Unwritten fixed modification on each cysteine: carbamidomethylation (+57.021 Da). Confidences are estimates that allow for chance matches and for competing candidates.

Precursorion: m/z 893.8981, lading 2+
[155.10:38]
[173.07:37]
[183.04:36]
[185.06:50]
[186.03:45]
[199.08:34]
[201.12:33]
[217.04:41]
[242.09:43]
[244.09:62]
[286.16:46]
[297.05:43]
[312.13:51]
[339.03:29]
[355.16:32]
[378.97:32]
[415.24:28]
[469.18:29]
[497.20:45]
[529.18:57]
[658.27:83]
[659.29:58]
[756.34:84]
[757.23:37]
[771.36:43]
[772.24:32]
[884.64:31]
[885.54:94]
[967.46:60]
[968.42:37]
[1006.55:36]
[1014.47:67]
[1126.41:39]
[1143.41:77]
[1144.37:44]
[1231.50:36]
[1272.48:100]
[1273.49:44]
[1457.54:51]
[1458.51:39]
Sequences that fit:
1. LSEGQEEENLENEMK[Label:13C(6)15N(2)]	0.99
Calculated mass: 1785.7818 Da
Precursor error: -0.1 ppm
Intensity explained: 50%
Backbone bonds with an ion: 11 of 14
Protein's organism: Homo sapiens
Peak annotations: 155.10 is y1, 173.07 is a2, 183.04 is b2-H2O, 201.12 is b2, 286.16 is y2, 312.13 is b3-H2O, 415.24 is y3, 497.20 is b5-H2O, 529.18 is y4, 658.27 is y5, 771.36 is y6, 884.64 is parent-H2O++, 1014.47 is y8, 1143.41 is y9, 1144.37 is y9 M+1, 1272.48 is y10, 1273.49 is y10 M+1, 1457.54 is y12, 1458.51 is y12 M+1

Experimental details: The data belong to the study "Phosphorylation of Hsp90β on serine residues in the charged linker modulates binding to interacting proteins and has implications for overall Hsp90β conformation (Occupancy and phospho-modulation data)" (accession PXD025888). The material is from Homo sapiens. Data acquired on Orbitrap Fusion. The fragment scans are low resolution (about ±0.5 m/z).